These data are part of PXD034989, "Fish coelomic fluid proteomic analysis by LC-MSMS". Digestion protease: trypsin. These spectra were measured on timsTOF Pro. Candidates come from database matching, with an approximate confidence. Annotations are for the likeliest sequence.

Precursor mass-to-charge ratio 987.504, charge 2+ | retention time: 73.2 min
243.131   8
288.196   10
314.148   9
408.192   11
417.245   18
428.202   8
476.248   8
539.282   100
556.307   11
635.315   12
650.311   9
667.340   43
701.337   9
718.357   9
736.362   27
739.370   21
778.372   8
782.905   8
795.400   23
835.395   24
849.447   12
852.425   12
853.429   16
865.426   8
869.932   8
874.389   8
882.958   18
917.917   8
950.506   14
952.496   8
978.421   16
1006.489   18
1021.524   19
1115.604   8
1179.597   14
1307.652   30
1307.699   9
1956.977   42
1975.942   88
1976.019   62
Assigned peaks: 408.192 [b4-H2O]; 417.245 [y3]; 539.282 [b5]; 635.315 [y5]; 650.311 [b6-NH3]; 667.340 [b6]; 718.357 [y13++]; 736.362 [y6]; 778.372 [b7-NH3]; 795.400 [b7]; 835.395 [b8-NH3]; 849.447 [y7]; 852.425 [b8]; 950.506 [y8]; 1006.489 [b10-H2O]; 1021.524 [y9]; 1115.604 [y11-CH4SO]; 1179.597 [y11]; 1307.652 [y12]
Peptide call: (pyro)-QVTNLQQGTATLTM(ox)AEIR (99%)
PTMs: cyclisation to pyroglutamate on the N-terminus and oxidation on M14 | Monoisotopic mass: 1972.9888 Da | Bond coverage: 10 of 17 | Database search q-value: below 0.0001 | Precursor neutral mass: 1972.993 Da | Order not shown by the fragments: Q1-L5, M14-A15, E16-R18